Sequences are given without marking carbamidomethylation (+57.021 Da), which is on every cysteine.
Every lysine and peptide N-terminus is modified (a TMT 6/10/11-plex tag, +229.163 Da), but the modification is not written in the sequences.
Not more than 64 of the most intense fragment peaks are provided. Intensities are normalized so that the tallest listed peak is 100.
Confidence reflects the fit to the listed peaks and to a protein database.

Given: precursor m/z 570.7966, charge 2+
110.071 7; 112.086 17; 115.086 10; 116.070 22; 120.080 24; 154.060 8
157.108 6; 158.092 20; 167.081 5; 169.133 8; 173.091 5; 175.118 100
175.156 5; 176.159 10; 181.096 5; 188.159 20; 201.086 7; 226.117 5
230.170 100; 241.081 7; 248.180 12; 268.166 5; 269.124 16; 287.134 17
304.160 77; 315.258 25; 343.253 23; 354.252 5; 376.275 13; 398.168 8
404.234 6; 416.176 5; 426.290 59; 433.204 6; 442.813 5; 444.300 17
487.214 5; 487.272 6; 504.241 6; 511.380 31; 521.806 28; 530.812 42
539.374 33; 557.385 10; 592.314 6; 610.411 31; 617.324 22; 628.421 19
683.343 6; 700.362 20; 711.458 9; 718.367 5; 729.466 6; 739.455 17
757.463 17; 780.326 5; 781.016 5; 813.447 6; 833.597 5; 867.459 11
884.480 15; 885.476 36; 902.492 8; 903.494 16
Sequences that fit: {"LT[+79.9663]IAEER": 0.50, "LT[+79.9663]LAEER": 0.50}
The sequence fits with Ile and with Leu.
Labelled peaks (first sequence): intact tag at 230.170, y1 at 175.118, y2 at 304.160, b2-H3PO4 at 426.290, b3-H3PO4 at 539.374, b4-H3PO4 at 610.411, parent-H3PO4(2+) at 521.806, a1 at 315.258, b1 at 343.253, y5 at 617.324, y6-H3PO4 at 700.362, y1-NH3 at 158.092, R-NH3 immonium at 112.086, b5-H3PO4 at 739.455, y2-NH3 at 287.134, int. AE at 201.086, y4 at 504.241, y3 at 433.204, y1-H2O at 157.108, y3-NH3 at 416.176, y4-NH3 at 487.214, y6-H2O at 780.326, int. AE-CO at 173.091

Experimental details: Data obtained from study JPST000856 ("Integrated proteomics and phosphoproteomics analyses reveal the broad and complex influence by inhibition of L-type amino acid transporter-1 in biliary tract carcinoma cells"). The material is from Homo sapiens. The protease used was trypsin. Mass spectrometer: Q Exactive.